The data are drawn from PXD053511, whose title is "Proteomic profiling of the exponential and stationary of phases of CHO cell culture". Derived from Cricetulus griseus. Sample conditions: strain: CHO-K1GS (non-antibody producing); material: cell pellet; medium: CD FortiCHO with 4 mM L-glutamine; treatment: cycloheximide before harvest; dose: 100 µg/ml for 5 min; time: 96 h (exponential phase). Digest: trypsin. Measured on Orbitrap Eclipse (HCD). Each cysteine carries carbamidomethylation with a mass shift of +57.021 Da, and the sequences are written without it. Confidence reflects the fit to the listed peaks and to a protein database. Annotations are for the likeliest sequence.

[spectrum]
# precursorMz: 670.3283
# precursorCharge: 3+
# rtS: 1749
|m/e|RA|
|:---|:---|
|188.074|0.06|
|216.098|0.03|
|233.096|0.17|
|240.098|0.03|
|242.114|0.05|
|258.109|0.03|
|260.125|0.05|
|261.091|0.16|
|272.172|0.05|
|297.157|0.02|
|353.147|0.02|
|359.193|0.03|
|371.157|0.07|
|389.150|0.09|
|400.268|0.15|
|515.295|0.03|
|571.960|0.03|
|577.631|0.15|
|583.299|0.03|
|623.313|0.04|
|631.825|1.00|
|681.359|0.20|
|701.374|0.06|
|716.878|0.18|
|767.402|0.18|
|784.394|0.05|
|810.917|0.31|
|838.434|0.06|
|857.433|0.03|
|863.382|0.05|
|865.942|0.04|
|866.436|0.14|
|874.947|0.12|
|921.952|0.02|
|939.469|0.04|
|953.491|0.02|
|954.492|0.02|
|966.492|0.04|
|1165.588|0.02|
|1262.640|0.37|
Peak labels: 272.172 (y2+), 400.268 (y3+), 515.295 (y4+), 701.374 (y5+), 838.434 (y6+), 966.492 (y7+), 1165.588 (y9+), 583.299 (y9++), 1262.640 (y10+), 631.825 (y10++), 681.359 (y11++), 716.878 (y12++), 767.402 (y13++), 810.917 (y14++), 874.947 (y15++), 939.469 (y16++), 261.091 (b2+), 389.150 (b3+), 623.313 (y10-NH3++), 865.942 (y15-H2O++), 866.436 (y15-NH3++), 233.096 (a2+), 216.098 (internal QS), 240.098 (internal EQ-H2O), 242.114 (internal STA-H2O), 258.109 (internal EQ), 260.125 (internal STA), 297.157 (internal PAQ), 359.193 (internal STAV)
Sequence: MEQSTAVPAQQHWDKPR
Estimated probability: 0.99
Chemical formula: C86H133N27O27S
Calculated monoisotopic mass: 2007.9585 Da
Mass error: +2.3 ppm
Backbone bonds with an ion: 14 of 16
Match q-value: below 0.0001
Precursor neutral mass: 2007.963 Da
Order taken from the database: A9-Q10, P16-R17